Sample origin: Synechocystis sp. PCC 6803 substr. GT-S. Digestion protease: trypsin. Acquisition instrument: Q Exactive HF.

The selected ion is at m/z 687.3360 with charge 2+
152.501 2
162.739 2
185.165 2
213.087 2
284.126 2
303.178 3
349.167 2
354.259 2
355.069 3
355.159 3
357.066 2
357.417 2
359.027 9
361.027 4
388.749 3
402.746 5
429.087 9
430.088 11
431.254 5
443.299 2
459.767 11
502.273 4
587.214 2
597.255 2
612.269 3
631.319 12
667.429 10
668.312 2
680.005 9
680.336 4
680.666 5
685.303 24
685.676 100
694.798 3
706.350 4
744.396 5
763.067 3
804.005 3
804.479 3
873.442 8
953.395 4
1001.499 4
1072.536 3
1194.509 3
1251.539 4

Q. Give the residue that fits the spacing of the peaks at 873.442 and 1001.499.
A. The gap equals 128.057 and corresponds to glutamine (Q), which has a residue mass of 128.059.

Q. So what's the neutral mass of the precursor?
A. Neutral mass: 1372.657 Da; formula: (m/z − 1.00728) × 2.

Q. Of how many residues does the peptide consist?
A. Residue count: 12.

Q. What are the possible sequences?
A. ETAAQEIEAQRQ, very high, 99%

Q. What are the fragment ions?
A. b2-H2O at 213.087, b3-H2O at 284.126, y2 at 303.178, b4-H2O at 355.159, y4 at 502.273, y5 at 631.319, y6 at 744.396, y7 at 873.442, y8 at 1001.499, y9 at 1072.536

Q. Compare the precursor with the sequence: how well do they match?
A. m/z calculated: 687.3364. Resulting error: -0.6 ppm.

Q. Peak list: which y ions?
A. y2, y4, y5, y6, y7, y8 and y9.

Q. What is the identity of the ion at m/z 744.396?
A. m/z 744.396 is identified as y6, representing the last 6 residues (IEAQRQ), charge 1+.

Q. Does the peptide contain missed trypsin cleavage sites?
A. Number missed: 1, directly after R11.